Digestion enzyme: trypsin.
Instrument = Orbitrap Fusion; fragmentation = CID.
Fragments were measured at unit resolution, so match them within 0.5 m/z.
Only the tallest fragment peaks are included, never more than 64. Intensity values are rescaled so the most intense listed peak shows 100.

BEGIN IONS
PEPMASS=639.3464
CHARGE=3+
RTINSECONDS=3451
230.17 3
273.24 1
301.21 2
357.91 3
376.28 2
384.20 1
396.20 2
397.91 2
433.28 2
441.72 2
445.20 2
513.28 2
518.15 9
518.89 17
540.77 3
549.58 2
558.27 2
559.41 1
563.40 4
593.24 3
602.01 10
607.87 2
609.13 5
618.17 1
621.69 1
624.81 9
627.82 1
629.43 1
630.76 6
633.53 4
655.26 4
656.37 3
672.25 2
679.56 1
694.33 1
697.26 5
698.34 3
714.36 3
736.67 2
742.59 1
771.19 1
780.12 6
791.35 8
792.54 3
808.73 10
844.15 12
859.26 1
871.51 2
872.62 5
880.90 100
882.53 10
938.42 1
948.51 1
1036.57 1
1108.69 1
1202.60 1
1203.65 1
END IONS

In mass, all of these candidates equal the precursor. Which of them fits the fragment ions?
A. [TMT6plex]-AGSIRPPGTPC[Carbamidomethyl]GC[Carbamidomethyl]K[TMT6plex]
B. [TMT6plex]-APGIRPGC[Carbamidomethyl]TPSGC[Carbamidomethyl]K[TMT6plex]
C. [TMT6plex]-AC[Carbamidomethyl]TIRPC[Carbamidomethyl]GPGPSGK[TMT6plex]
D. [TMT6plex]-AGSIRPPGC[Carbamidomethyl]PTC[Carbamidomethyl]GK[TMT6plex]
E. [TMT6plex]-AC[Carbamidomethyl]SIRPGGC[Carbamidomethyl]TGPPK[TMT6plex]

[TMT6plex]-AGSIRPPGC[Carbamidomethyl]PTC[Carbamidomethyl]GK[TMT6plex], choice D. The counts of b and y ions that match are 14 for A, 6 for B, 7 for C, 20 for D and 6 for E.

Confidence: very high
Labelled peaks: 433.28 y2 | 563.40 b9++ | 593.24 y3 | 602.01 y9++ | 633.53 prec-H2O+++ | 697.26 b5-NH3 | 698.34 b5-NH3 isotope | 714.36 b5 | 780.12 y12++ | 791.35 y5 | 792.54 y5 isotope | 808.73 y13++